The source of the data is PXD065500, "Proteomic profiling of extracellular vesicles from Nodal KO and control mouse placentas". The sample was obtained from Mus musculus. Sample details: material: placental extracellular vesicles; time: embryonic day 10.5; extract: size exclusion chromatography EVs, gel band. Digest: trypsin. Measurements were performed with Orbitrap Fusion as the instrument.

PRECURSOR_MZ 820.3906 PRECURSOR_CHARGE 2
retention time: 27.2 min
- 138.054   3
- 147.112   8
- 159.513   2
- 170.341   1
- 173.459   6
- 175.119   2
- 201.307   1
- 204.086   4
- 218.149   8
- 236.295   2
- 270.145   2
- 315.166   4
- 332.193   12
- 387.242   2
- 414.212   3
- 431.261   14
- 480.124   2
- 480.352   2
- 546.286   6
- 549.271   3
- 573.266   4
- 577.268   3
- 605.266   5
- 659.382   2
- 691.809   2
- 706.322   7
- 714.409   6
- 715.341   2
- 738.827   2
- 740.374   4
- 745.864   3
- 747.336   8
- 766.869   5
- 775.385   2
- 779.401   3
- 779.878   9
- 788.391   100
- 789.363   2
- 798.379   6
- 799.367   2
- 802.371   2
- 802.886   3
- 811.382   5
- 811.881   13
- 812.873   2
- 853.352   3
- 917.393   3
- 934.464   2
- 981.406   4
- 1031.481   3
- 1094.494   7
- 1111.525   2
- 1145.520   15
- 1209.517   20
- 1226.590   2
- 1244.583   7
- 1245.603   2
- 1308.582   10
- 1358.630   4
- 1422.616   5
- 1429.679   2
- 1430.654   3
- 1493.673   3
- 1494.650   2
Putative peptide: RQEYEM(+15.99)QLDVNAK 0.99
Modified residues: oxidation on M6; Explained intensity: 75%; Bond coverage: 10 of 12; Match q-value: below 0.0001; Taxon: Mus musculus; Stretches of unproven order: R1-E3
Peak annotations:
- 138.054   3 ?
- 147.112   8 y1
- 159.513   2 ?
- 170.341   1 ?
- 173.459   6 ?
- 175.119   2 ?
- 201.307   1 ?
- 204.086   4 ?
- 218.149   8 y2
- 236.295   2 ?
- 270.145   2 ?
- 315.166   4 y3-NH3
- 332.193   12 y3
- 387.242   2 ?
- 414.212   3 b3
- 431.261   14 y4
- 480.124   2 ?
- 480.352   2 ?
- 546.286   6 y5
- 549.271   3 a4
- 573.266   4 ?
- 577.268   3 b4
- 605.266   5 b9²⁺
- 659.382   2 y6
- 691.809   2 ?
- 706.322   7 b5
- 714.409   6 ?
- 715.341   2 ?
- 738.827   2 b12-NH3²⁺
- 740.374   4 ?
- 745.864   3 ?
- 747.336   8 b12²⁺
- 766.869   5 ?
- 775.385   2 ?
- 779.401   3 ?
- 779.878   9 ?
- 788.391   100 p-CH4SO²⁺
- 789.363   2 b6-CH4SO
- 798.379   6 ?
- 799.367   2 ?
- 802.371   2 ?
- 802.886   3 ?
- 811.382   5 p-H2O²⁺
- 811.881   13 p-NH3²⁺
- 812.873   2 ?
- 853.352   3 b6
- 917.393   3 ?
- 934.464   2 y8
- 981.406   4 b7
- 1031.481   3 ?
- 1094.494   7 b8
- 1111.525   2 ?
- 1145.520   15 b9-CH4SO
- 1209.517   20 b9
- 1226.590   2 y10
- 1244.583   7 b10-CH4SO
- 1245.603   2 b10-CH4SO M+1
- 1308.582   10 b10
- 1358.630   4 b11-CH4SO
- 1422.616   5 b11
- 1429.679   2 b12-CH4SO
- 1430.654   3 ?
- 1493.673   3 b12
- 1494.650   2 ?